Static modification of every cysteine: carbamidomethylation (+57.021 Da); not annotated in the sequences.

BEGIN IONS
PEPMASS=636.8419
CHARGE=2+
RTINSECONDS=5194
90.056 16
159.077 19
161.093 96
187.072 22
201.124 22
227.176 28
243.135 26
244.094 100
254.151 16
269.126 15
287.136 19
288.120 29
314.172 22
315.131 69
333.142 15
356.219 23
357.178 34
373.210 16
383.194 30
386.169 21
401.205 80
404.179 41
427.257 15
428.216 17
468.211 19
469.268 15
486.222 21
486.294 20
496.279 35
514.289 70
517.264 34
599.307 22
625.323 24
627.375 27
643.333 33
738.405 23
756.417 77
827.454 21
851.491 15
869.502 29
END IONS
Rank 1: SLEAEILLQQE
Probability: 50%
Not ruled out: something else (prob. 50%)
Labelled peaks:
  201.124 b2
  314.172 internal LEA
  356.219 internal EIL
  373.210 a4
  383.194 b4-H2O
  386.169 y3-H2O
  401.205 b4
  404.179 y3
  427.257 internal AEIL
  517.264 y4
  625.323 b6-H2O
  643.333 b6
  738.405 b7-H2O
  756.417 b7
  851.491 b8-H2O
  869.502 b8

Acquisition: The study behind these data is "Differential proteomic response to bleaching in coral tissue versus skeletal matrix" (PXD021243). Sample conditions: organism: Montipora capitata; material: skeletal matrix; treatment: non-bleached. Enzyme: trypsin. How were the spectra acquired? On Q Exactive, using HCD.